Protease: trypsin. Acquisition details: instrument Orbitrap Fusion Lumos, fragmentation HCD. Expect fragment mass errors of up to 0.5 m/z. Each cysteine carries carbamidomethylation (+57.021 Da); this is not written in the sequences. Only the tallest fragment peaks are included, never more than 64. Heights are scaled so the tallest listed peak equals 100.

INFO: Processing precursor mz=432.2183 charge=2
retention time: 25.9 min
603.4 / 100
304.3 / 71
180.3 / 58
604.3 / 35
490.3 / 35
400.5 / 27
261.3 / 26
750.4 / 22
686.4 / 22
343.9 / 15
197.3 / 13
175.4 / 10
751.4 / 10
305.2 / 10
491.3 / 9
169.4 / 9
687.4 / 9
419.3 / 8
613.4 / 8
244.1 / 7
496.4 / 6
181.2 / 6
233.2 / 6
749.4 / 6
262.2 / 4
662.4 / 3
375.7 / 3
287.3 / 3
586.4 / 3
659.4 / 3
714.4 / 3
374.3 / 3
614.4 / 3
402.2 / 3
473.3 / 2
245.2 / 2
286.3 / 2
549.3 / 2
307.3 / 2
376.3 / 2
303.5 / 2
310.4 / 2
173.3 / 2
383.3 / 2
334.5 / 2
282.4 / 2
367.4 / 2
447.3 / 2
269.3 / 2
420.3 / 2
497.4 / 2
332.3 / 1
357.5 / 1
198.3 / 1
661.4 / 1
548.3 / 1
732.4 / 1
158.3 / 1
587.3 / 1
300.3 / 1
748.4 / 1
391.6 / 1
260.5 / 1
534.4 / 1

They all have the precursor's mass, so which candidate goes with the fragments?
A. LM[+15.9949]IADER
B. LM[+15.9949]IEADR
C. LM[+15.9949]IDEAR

Option A.

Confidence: secure
Peak identities: y1 = 175.4, a2 = 233.2, b2 = 261.3, y2-NH3 = 287.3, y2 = 304.3, b3 = 374.3, y3-NH3 = 402.2, y3 = 419.3, y3 iso1 = 420.3, y4-NH3 = 473.3, y4 = 490.3, y4 iso1 = 491.3, y5-NH3 = 586.4, y5-NH3 iso1 = 587.3, y5 = 603.4, y5 iso1 = 604.3, y6 = 750.4, y6 iso1 = 751.4